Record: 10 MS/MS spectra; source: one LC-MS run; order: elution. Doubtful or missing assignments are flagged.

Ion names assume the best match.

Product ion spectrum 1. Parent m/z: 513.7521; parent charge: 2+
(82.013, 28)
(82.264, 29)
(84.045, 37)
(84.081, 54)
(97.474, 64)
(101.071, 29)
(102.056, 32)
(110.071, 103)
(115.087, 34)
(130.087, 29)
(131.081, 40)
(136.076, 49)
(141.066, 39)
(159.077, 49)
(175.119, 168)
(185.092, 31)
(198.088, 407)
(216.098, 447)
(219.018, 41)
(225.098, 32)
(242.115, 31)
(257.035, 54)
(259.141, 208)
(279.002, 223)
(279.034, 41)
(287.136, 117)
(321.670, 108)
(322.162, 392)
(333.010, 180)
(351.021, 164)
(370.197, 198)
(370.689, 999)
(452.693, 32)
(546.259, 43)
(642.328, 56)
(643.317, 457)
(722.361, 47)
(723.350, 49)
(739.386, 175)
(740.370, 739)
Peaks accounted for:
84.05 Imm-Q-NH3
101.07 Imm-Q
131.08 a_2
141.07 b_2-H2O
159.08 b_2
175.12 y_1
198.09 b_3-H2O
216.10 b_3
259.14 a_4
287.14 b_4
322.16 y_6++
370.69 y_7++
546.26 y_5
643.32 y_6
740.37 y_7
Leading candidate: ASGAPPGGQ[Deamidated]QR
Confidence: about even, 60%
Not ruled out: ASGAPPGGQQ[Deamidated]R, less likely, 35%

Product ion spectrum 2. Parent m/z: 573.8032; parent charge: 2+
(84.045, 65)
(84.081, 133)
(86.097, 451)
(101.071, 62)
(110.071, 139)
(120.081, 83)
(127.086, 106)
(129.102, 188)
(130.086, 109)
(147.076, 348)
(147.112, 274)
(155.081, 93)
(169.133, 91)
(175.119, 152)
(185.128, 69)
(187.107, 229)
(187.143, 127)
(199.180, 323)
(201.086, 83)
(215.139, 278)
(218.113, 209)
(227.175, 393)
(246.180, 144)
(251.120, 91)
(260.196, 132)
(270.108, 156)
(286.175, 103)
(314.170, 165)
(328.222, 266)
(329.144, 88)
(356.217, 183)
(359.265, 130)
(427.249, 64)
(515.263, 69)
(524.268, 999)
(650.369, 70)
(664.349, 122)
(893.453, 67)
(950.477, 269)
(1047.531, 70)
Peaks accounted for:
84.05 Imm-Q-NH3
84.08 Imm-K-NH3
86.10 Imm-L/I
101.07 Imm-Q
129.10 y_1-H2O
130.09 y_1-NH3
147.11 y_1
169.13 a_2
260.20 y_2
270.11 internal PGN[Deamidated]
515.26 y_10-H2O++
524.27 y_10++
650.37 y_6
893.45 y_8
950.48 y_9
1047.53 y_10
Leading candidate: VPGN[Deamidated]QTSTTLK
Confidence: about even, 60%
Not ruled out: VPGNQ[Deamidated]TSTTLK, about even, 40%

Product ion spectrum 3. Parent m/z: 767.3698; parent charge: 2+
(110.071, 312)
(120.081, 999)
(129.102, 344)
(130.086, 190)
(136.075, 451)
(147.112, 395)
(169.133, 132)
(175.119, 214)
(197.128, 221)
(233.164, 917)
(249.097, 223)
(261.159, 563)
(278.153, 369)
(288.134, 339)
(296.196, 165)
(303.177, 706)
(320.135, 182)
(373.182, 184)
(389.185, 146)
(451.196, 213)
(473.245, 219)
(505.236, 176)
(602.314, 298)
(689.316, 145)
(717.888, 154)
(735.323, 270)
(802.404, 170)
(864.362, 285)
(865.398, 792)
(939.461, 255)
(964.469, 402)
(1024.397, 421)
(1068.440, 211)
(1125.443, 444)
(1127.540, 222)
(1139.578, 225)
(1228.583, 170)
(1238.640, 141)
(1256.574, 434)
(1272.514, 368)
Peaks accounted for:
129.10 y_1-H2O
130.09 y_1-NH3
136.08 Imm-Y
147.11 y_1
278.15 y_2
373.18 b_3
389.19 y_3-H2O
689.32 y_11++
865.40 b_7
964.47 b_8
1127.54 b_9
1228.58 a_10
1256.57 b_10
Leading candidate: RTN[Deamidated]YTIDVYEMK
Confidence: highly likely, 90%
Matched intensity: 32%

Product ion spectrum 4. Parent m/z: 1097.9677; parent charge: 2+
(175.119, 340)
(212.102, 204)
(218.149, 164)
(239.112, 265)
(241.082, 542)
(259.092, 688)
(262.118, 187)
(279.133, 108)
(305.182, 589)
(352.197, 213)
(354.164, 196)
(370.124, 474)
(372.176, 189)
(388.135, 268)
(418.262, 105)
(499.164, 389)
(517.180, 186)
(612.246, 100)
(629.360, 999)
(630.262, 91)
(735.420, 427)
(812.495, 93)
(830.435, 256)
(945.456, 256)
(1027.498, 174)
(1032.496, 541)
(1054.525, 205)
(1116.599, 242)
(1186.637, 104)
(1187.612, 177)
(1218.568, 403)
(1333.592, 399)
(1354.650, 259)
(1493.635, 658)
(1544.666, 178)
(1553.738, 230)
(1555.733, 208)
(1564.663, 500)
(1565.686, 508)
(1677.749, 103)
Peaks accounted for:
212.10 internal NP
218.15 y_2
241.08 b_2-H2O
259.09 b_2
305.18 y_3
354.16 internal EEL-H2O
370.12 b_3-H2O
372.18 internal EEL
388.14 b_3
418.26 y_4
499.16 b_4-H2O
517.18 b_4
612.25 b_5-H2O
629.36 y_6
630.26 b_5
830.44 y_8
945.46 y_9
1032.50 y_10
1218.57 y_11
1333.59 y_12
1493.64 y_13
1564.66 y_14
1677.75 y_15
Leading candidate: EEEELAC[Carbamidomethyl]DWSDSNPNISAK at M+1
Confidence: almost certain, 99%
Matched intensity: 68%

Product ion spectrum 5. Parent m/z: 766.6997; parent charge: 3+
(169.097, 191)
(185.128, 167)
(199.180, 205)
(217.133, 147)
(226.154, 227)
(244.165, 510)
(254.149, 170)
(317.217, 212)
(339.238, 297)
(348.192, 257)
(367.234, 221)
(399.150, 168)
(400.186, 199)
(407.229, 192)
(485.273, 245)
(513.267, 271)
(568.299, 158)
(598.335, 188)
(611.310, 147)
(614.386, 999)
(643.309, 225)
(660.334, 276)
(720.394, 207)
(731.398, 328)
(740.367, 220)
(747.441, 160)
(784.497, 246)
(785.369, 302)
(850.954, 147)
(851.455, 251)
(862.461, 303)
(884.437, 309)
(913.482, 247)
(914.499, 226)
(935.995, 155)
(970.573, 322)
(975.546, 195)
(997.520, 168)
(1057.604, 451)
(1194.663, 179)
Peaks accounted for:
226.15 y_2-H2O
244.17 y_2
400.19 b_4
407.23 y_3
485.27 a_5
513.27 b_5
660.33 b_6
720.39 y_6
Leading candidate: [Carbamidomethyl]-LGDGLFLQC[Carbamidomethyl]C[Carbamidomethyl]EEVAELYPK
Confidence: less likely, 35%
Not ruled out: anything else, more likely than not, 65%

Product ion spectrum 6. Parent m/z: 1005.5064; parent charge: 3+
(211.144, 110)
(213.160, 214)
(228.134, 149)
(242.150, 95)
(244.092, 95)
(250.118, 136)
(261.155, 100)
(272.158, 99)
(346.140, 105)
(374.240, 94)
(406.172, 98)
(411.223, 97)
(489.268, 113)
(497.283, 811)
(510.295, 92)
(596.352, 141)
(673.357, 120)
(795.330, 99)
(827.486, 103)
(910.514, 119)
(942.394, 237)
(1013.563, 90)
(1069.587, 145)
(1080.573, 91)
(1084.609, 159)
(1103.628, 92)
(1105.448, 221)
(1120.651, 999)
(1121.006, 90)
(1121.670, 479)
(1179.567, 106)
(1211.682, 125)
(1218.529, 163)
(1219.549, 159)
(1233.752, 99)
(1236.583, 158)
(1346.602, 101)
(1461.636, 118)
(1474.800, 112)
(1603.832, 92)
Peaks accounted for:
211.14 internal LP
228.13 internal LN
242.15 internal IQ
244.09 internal QD
497.28 y_4
596.35 y_5
795.33 b_6
910.51 y_8
942.39 b_7
1103.63 y_10-NH3
1105.45 b_8
1120.65 y_10
1218.53 b_9
1233.75 y_11
1346.60 b_10
1461.64 b_11
Leading candidate: YPQDYQFYIQN[Deamidated]FTALPLNTVVPPQR at M+1
Confidence: highly likely, 85%
Not ruled out: anything else, less likely, 15%
Matched intensity: 53%

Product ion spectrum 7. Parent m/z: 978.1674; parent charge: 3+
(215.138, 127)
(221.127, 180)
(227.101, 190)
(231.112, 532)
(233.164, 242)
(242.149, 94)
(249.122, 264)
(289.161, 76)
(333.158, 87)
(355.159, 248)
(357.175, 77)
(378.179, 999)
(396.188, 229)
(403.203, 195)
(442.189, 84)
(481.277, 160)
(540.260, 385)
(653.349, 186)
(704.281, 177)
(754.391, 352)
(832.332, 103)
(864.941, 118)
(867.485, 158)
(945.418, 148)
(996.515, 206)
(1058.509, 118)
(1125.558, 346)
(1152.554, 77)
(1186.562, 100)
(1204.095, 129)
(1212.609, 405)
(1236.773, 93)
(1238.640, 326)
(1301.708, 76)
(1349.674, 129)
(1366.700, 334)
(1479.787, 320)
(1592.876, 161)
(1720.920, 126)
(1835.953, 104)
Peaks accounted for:
215.14 internal IT
221.13 a_2
227.10 internal PE
231.11 b_2-H2O
242.15 internal QL
249.12 b_2
289.16 y_2
355.16 internal PEQ
357.18 internal DQL
378.18 b_3-H2O
396.19 b_3
403.20 y_3
442.19 internal PEQS
540.26 y_4
653.35 y_5
704.28 internal PEQSFD
754.39 y_6
867.49 y_7
996.52 y_8
1125.56 y_9
1204.10 y_20-NH3++
1212.61 y_20++
1238.64 y_10
1349.67 y_11-NH3
1366.70 y_11
1479.79 y_12
1592.88 y_13
1720.92 y_14
1835.95 y_15
Leading candidate: FTFIPEQSFDQLLQLQ[Deamidated]EITLHNNR
Confidence: almost certain, 99%
Matched intensity: 84%

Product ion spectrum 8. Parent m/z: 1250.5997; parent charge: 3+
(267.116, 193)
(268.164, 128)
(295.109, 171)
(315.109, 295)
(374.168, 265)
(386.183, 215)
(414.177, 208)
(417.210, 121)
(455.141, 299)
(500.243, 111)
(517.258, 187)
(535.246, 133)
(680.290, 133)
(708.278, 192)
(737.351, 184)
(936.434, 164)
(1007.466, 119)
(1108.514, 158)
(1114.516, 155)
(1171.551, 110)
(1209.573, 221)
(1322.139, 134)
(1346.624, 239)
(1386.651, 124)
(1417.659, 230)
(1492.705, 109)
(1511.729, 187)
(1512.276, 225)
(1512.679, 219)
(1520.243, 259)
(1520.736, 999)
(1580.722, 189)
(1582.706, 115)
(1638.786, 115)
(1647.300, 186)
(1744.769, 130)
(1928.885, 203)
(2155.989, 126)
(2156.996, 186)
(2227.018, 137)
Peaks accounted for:
267.12 a_2
268.16 internal VPA
295.11 b_2
315.11 internal C[Carbamidomethyl]PG
374.17 internal ASTN
414.18 internal C[Carbamidomethyl]PGV
455.14 b_3
535.25 y_5
680.29 a_6
708.28 b_6
936.43 y_9
1007.47 y_10
1108.51 y_11
1209.57 y_12
1346.62 y_13
1386.65 y_26++
1417.66 y_14
1511.73 y_29-NH3++
1520.24 y_29++
1520.74 b_14
1580.72 y_15
1928.89 y_18
2155.99 y_20
2157.00 y_20 M+1
2227.02 y_21
Leading candidate: YMC[Carbamidomethyl]PGVPAVMSTLLANINAYYAHTTASTNVSASDR at M+3
Confidence: highly likely, 90%
Matched intensity: 71%

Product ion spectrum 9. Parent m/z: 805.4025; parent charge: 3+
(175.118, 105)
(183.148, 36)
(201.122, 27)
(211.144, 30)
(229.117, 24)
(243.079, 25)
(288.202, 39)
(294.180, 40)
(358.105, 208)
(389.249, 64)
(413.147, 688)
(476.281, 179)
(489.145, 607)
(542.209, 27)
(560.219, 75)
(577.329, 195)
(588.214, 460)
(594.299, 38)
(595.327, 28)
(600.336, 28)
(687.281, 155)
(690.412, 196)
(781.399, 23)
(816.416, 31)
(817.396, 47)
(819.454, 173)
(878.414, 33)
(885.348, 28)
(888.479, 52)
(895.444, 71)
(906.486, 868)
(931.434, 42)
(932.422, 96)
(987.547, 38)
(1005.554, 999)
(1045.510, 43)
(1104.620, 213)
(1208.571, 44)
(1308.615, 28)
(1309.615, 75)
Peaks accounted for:
175.12 y_1
595.33 b_6
781.40 b_7
817.40 y_6
878.41 b_8-NH3
895.44 b_8
932.42 y_7
1045.51 y_8
1208.57 y_9
1309.62 y_10
Leading candidate: GPFPPVWNPITYLDNNN[Deamidated]LWR
Confidence: less likely, 35%
Not ruled out: GPFPPVWNPITYLDN[Deamidated]NNLWR, less likely, 25%; GPFPPVWNPITYLDNN[Deamidated]NLWR, less likely, 25%; anything else, less likely, 15%

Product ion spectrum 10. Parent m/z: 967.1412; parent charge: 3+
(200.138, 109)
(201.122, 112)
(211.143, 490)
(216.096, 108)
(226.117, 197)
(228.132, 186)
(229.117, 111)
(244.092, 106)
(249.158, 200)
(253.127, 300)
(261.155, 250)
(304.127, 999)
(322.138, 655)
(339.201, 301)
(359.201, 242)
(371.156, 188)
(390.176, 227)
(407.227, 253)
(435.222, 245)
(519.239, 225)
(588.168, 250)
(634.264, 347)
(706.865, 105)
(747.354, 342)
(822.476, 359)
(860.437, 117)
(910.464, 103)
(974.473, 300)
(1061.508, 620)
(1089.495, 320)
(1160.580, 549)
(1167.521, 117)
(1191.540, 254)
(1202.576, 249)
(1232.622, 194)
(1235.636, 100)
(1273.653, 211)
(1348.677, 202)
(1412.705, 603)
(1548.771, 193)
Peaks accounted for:
200.14 internal VQ-CO
201.12 internal LD-CO
211.14 internal IP
216.10 internal EN-CO
228.13 internal VQ
229.12 internal LD
244.09 internal EN
261.16 y_2
304.13 b_3-H2O
322.14 b_3
371.16 internal PASD
390.18 internal QNF
407.23 a_4
435.22 b_4
519.24 y_4
634.26 y_5
747.35 y_6
860.44 y_7
974.47 y_8
1061.51 y_9
1160.58 y_10
1273.65 y_11
1548.77 y_13
Leading candidate: ASYIPASDGVQNFFQIVSNLLDEENK at M+1
Confidence: about even, 50%
Not ruled out: ASYIPASDGVQN[Deamidated]FFQIVSNLLDEENK, less likely, 25%; ASYIPASDGVQ[Deamidated]NFFQIVSNLLDEENK, less likely, 10%

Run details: Material from Mus musculus was analysed. The sample: genotype: wild type. Protein cleavage by trypsin. MS/MS on Q Exactive Plus, fragmentation by HCD.